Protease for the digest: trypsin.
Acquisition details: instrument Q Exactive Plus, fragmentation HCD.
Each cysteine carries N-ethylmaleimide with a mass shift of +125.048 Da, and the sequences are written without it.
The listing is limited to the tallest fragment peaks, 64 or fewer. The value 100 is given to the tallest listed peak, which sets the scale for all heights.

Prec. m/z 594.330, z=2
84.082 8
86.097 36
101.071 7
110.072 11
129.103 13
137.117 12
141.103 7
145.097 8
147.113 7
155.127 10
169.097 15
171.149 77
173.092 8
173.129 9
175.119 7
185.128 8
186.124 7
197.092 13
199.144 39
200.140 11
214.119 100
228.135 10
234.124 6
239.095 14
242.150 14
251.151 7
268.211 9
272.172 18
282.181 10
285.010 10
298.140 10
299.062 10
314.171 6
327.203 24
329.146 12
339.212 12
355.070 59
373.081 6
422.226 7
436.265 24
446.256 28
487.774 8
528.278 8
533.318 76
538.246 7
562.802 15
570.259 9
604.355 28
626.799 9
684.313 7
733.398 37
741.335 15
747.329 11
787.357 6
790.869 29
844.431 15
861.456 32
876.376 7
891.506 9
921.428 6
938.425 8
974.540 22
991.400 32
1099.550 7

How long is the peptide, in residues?
The peptide has 11 residues.

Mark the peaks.
b2 214.119 | y5 533.318 | y7 733.398 | imm. L/I 86.097 | y8 861.456 | y6 604.355 | y4 436.265 | b3 327.203 | y9 974.540 | int AP 169.097 | y8-NH3 844.431 | int IQ 242.150 | b2-NH3 197.092 | y3 339.212 | int QEA 329.146 | y1-H2O 137.117 | int NI-CO 200.140 | int NI 228.135 | y1 155.127 | int EAP 298.140 | y9^2 487.774 | y8-H2O^2 422.226 | imm. Q 101.071 | a2 186.124 | int AP-CO 141.103

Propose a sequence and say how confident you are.
VNIQEAPPPSK(+8)
How sure: 99%

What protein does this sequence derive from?
Signal recognition particle receptor subunit alpha homolog (SrpRalpha, Q9U5L1), residues 159 to 169.